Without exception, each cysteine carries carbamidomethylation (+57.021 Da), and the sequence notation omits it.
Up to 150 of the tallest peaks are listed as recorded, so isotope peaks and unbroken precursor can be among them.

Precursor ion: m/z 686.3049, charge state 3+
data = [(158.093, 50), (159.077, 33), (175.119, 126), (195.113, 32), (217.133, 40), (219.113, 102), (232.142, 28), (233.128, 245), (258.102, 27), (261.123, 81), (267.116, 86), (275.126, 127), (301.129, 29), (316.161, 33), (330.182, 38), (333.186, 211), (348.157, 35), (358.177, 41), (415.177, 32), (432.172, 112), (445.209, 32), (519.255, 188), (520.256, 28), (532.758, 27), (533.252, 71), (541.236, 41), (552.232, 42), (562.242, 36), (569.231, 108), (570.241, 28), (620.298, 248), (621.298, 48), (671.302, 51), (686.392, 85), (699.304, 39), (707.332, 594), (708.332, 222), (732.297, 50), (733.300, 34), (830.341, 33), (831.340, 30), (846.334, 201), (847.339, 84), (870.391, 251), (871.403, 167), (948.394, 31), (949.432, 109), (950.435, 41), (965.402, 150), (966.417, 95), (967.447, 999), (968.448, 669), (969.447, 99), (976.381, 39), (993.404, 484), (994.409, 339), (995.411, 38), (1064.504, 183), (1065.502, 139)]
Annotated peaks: 158.093 y1-NH3, 159.077 int TG, 175.119 y1, 195.113 int PP, 232.142 y2, 233.128 int PY-CO, 261.123 int PY, 267.116 a2, 275.126 int HH, 301.129 int HY, 316.161 y3-NH3, 333.186 y3, 348.157 int PYS, 358.177 int PPY, 432.172 b3, 445.209 y4-NH3, 519.255 y5, 520.256 y5 iso1, 532.758 y10^2+, 541.236 a4, 552.232 int HHYN, 562.242 int HYNF, 569.231 b4, 620.298 y6, 621.298 y6 iso1, 707.332 y7, 708.332 y7 iso1, 732.297 b5, 733.300 b5 iso1, 846.334 b6, 847.339 b6 iso1, 870.391 y8, 949.432 y9-H2O, 950.435 y9-H2O iso1, 967.447 y9, 968.448 y9 iso1, 969.447 y9 iso2, 976.381 b7-NH3, 993.404 b7, 994.409 b7 iso1, 995.411 b7 iso2, 1064.504 y10, 1065.502 y10 iso1
Best candidate: YMHHYNFPPYSTGETGR
Confidence: 99%
Modified residues: none
Elemental formula: C93H125N25O27S
Precursor mass error: +1.5 ppm

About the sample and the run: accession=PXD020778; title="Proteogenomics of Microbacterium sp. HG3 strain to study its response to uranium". The specimen is from Microbacterium sp. Sample details: strain: HG3. Enzyme used for proteolysis: trypsin. Note that the instrument was Q Exactive HF.